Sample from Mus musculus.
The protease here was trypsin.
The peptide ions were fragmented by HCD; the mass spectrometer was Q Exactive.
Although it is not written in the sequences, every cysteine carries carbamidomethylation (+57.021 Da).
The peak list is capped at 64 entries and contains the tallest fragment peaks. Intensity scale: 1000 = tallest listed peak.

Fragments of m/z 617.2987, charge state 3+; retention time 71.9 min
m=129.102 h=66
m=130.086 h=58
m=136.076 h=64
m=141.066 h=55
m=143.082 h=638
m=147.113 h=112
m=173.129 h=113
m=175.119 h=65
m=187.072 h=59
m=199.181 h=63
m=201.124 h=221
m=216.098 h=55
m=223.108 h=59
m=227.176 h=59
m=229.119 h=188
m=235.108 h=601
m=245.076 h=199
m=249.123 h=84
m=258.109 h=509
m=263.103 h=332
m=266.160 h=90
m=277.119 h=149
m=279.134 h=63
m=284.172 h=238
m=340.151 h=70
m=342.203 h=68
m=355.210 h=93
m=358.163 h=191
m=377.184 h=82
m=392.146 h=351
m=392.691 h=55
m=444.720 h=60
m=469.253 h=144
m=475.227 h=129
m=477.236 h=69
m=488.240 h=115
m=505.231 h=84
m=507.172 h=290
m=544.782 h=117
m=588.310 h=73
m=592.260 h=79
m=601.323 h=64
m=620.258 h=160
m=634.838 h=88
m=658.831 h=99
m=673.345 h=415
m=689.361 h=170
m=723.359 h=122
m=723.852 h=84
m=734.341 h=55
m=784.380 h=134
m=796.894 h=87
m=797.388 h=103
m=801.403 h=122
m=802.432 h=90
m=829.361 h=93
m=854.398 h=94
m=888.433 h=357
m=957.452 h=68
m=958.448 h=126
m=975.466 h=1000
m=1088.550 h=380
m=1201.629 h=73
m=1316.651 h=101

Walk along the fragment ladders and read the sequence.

The 3+ precursor at m/z 617.2987 corresponds to a neutral mass of 1848.874 Da.

y series, C-terminal end first, starting from the mass of water plus a proton (19.018):
y1 147.113: +128.095 = K
y2 284.172: +137.059 = H
y3 355.210: +71.038 = A
y4 469.253: +114.043 = N
y6 673.345: +204.092 = a gap that could be F + G
y7 801.403: +128.058 = Q
y8 888.433: +87.030 = S
y9 975.466: +87.033 = S
y10 1088.550: +113.084 = L/I
y11 1201.629: +113.079 = L/I
y12 1316.651: +115.022 = D
Whole peptide (MH+) minus the last y ion: 533.23 = unidentified residues

Take a proton (1.007) as the start and read the b series from the N-terminus:
b2 143.082: +142.075 = perhaps A + A
b3 258.109: +115.027 = D

From b 258.109, y 1316.651 and the neutral mass: 276.13 = a gap that could be E + F, or L/I + Y

These singly charged ions give only part of the sequence: [142.075 Da]D[276.13 Da]DLLSSQ[204.092 Da]NAHK. I and L are not distinguished.

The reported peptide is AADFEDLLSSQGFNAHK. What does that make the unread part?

142.075 Da is AA, whose residues add up to 142.074.
276.13 Da is FE, whose residues add up to 276.111.
204.092 Da is GF, whose residues add up to 204.090.
The whole peptide comes to 1848.864 Da, against 1848.874 measured.

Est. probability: 0.99
Fragment matches: 129.10 [y1-18], 130.09 [y1-17], 143.08 [b2], 147.11 [y1], 173.13 [internal LS-28], 187.07 [internal AD], 199.18 [internal LL-28], 201.12 [internal LS], 216.10 [internal SQ], 227.18 [internal LL], 229.12 [internal DL], 235.11 [internal DF-28], 245.08 [internal ED], 249.12 [internal FE-28], 258.11 [b3], 263.10 [internal DF], 266.16 [y2-18], 277.12 [internal FE], 284.17 [y2], 340.15 [internal EDL-18], 342.20 [internal DLL], 355.21 [y3], 358.16 [internal EDL], 392.15 [internal DFE], 392.69 [y7-17^2], 444.72 [y8^2], 469.25 [y4], 488.24 [y9^2], 505.23 [internal FEDL], 507.17 [internal DFED], 544.78 [y10^2], 601.32 [y11^2], 658.83 [y12^2], 673.35 [y6], 723.36 [y13^2], 784.38 [y7-17], 796.89 [y14^2], 797.39 [y14^2 13C], 801.40 [y7], 854.40 [y15^2], 888.43 [y8], 957.45 [y9-18], 958.45 [y9-17], 975.47 [y9], 1088.55 [y10], 1201.63 [y11], 1316.65 [y12]